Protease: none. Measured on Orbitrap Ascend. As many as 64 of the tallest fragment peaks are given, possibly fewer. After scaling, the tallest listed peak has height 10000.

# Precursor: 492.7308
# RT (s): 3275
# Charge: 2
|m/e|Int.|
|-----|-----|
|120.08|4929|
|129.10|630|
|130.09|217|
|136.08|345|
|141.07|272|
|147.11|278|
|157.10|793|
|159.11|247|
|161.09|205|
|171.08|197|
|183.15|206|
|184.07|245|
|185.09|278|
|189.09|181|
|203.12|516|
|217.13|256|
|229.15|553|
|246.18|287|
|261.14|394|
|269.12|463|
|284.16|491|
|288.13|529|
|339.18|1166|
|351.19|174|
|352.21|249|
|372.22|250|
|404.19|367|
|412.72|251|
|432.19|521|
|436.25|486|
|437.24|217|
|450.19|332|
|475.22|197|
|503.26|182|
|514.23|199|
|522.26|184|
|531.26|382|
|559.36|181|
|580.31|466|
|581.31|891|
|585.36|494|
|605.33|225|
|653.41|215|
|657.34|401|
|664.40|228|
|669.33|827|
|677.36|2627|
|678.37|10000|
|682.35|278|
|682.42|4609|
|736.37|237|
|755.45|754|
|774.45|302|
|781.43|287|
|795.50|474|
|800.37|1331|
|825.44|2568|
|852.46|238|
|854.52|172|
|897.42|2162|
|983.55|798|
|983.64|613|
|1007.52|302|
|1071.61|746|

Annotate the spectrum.
m/z 120.08: F immonium
m/z 897.42: y_7
m/z 800.37: y_6
m/z 669.33: y_5
m/z 157.10: a_2
m/z 229.15: y_2-NH3
m/z 288.13: a_3
m/z 246.18: y_2
m/z 185.09: b_2
m/z 736.37: y_6-CH4SO
m/z 605.33: y_5-CH4SO
m/z 522.26: y_4

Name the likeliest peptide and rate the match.
SPMFM[+15.9949]EKV (95%)

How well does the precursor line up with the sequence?
The calculated m/z equals 492.7301; accordingly, the error equals +1.4 ppm.